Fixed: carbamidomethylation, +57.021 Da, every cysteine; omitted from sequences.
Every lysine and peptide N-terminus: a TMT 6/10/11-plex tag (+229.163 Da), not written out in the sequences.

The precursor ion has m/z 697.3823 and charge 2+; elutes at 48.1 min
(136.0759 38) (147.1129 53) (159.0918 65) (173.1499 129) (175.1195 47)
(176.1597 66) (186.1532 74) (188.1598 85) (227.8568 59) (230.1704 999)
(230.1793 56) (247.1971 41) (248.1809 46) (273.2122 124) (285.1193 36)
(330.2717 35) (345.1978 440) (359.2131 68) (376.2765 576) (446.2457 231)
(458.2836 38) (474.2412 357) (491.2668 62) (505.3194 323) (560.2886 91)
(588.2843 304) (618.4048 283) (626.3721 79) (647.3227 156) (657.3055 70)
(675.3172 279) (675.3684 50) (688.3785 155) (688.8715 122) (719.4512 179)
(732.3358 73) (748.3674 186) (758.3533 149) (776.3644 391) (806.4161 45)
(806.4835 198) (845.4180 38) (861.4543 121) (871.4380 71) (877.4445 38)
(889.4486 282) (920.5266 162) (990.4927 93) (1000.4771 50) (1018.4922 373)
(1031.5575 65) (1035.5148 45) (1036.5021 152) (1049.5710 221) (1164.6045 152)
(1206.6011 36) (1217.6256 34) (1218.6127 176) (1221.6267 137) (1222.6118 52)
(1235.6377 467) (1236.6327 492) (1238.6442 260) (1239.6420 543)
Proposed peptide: DENSTLEK - secure
PTMs: only the fixed ones; Formula: C53[13C]8H102N12[15N]2O22; Bond coverage: 7 of 7; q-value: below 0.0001; From protein: Cdc42 homolog (Cdc42, P40793); Organism: Drosophila melanogaster; Precursor neutral mass: 1392.750 Da
Matched peaks: whole tag at 230.1704; b1 at 345.1978; y1 at 376.2765; a2 at 446.2457; b2 at 474.2412; y2 at 505.3194; a3 at 560.2886; b3 at 588.2843; y3 at 618.4048; a4 at 647.3227; b4-H2O at 657.3055; b4 at 675.3172; prec-H2O(2+) at 688.3785; prec-NH3(2+) at 688.8715; y4 at 719.4512; a5 at 748.3674; b5-H2O at 758.3533; b5 at 776.3644; y5 at 806.4835; a6 at 861.4543; b6-H2O at 871.4380; b6 at 889.4486; y6 at 920.5266; a7 at 990.4927; b7-H2O at 1000.4771; b7 at 1018.4922; y7-H2O at 1031.5575; y7 at 1049.5710

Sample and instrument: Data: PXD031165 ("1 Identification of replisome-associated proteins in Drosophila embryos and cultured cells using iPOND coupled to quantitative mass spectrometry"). The sample derives from Drosophila melanogaster. Experimental condition: extract: iPOND streptavidin pull-down of EdU-labelled nascent chromatin; multiplexed conditions: EdU pulse and thymidine chase replicates. Digestion was done with trypsin. Peptides were fragmented with HCD.